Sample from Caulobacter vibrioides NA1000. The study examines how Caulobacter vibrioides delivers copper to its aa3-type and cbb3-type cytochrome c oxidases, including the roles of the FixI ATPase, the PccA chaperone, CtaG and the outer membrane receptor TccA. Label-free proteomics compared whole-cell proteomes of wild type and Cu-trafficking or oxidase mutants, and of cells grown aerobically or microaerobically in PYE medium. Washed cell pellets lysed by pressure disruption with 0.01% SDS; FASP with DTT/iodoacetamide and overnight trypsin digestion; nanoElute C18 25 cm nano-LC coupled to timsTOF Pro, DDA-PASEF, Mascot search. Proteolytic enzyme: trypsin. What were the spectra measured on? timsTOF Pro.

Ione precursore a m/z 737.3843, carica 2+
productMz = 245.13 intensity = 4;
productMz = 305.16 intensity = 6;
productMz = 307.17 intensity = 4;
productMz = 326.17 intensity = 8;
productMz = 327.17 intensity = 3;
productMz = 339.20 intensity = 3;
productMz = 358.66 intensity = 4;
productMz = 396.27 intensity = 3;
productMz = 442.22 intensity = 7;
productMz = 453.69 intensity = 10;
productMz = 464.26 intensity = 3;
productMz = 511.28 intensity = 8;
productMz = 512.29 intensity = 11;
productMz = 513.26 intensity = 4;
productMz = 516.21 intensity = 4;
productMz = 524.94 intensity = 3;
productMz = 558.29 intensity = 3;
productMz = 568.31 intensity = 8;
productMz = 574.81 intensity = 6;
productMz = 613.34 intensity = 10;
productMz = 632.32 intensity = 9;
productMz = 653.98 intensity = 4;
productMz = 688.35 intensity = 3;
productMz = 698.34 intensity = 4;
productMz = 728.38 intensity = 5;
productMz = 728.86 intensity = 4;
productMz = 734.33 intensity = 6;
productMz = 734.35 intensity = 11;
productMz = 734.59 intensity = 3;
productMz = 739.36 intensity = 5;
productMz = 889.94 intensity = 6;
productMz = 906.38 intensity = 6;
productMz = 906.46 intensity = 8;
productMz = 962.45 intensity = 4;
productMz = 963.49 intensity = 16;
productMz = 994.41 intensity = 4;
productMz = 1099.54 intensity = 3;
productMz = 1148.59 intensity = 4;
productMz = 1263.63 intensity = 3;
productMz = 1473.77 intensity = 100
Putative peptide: PIDGKGPIQYTER
Chance of being right: 65%
Not ruled out: -
Precursor neutral mass: 1472.754 Da
Identified fragments: 1473.77 -> precursor | 963.49 -> y8 | 632.32 -> y11++ | 906.46 -> y7 | 568.31 -> b6 | 326.17 -> b3 | 511.28 -> b5 | 574.81 -> y10++ | 728.38 -> precursor-H2O++ | 1148.59 -> y10 | 728.86 -> precursor-NH3++ | 1263.63 -> y11